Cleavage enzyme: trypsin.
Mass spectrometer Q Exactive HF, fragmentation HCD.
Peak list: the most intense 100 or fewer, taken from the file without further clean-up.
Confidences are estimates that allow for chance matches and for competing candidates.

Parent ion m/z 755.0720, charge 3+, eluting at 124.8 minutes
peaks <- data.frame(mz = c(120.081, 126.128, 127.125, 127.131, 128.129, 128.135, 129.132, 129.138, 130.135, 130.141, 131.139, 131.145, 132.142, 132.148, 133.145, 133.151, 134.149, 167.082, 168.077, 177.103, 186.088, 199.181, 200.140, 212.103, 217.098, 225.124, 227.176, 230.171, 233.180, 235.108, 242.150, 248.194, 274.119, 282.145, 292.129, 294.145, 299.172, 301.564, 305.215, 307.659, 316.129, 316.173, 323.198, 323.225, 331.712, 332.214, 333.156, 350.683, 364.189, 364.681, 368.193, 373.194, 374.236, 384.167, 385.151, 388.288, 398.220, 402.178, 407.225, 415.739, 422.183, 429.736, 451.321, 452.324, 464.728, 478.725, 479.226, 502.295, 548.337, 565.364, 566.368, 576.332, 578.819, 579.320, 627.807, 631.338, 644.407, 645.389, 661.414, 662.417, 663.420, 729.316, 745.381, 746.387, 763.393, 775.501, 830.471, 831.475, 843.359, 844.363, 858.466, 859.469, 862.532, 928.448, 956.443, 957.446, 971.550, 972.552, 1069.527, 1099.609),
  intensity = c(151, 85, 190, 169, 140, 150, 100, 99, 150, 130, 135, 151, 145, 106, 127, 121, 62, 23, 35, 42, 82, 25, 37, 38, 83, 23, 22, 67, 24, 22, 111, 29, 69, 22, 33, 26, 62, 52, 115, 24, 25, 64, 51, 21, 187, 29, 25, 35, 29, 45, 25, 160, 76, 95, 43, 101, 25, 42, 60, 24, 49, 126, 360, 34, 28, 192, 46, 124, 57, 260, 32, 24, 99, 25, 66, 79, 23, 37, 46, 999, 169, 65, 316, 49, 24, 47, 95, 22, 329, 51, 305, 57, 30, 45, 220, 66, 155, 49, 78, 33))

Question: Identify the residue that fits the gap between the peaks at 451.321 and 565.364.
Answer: The interval measures 114.043 and matches asparagine (N), residue mass 114.043.

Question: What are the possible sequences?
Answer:
1) [TMTpro]-S[Phospho]QENILQGFSLPNK[TMTpro] (secure, 99%)

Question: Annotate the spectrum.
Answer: y3 at 662.417, y1 at 451.321, b4 at 843.359, b4-98 at 745.381, b5-98 at 858.466, y2 at 565.364, b5 at 956.443, reporter ion at 127.125, y3^2 at 331.712, y3 isotope at 663.420, reporter ion at 127.131, b6-98 at 971.550, imm F at 120.081, reporter ion at 131.145, reporter ion at 128.135, reporter ion at 130.135, reporter ion at 132.142, reporter ion at 128.129, reporter ion at 131.139, reporter ion at 130.141, reporter ion at 133.145, b2-98 at 502.295, reporter ion at 133.151, cleaved tag at 305.215, internal LQ at 242.150, reporter ion at 132.148, reporter ion at 129.132, reporter ion at 129.138, reporter ion at 126.128, internal FS-18 at 217.098, internal QG at 186.088, b3-98 at 631.338, b6 at 1069.527, internal GFS-18 at 274.119, b5 isotope at 957.446, b3 at 729.316, internal LQG at 299.172, reporter ion at 134.149, y2-17 at 548.337, b5-98 isotope at 859.469, b4 isotope at 844.363, y3-17^2 at 323.198, b6-98 isotope at 972.552, b4-98 isotope at 746.387, y4 at 775.501, a5 at 928.448, internal PN at 212.103, y3-17 at 645.389, y1 isotope at 452.324, internal GFS at 292.129, b7-98 at 1099.609, y2 isotope at 566.368, y5 at 862.532, y3^2 isotope at 332.214, internal QGF at 333.156, internal IL-28 at 199.181, y3-18 at 644.407, internal IL at 227.176, internal FS at 235.108

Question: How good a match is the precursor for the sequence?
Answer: Calculation gives m/z 755.0708, hence an error of +1.6 ppm.

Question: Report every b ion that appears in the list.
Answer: b3, b4, b5 and b6.

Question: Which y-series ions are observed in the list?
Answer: y1, y2, y3, y4 and y5.

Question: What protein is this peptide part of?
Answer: Leucine zipper protein 1 (Luzp1, Q8R4U7), residues 612 to 625; number of other genes with the same peptide: 1.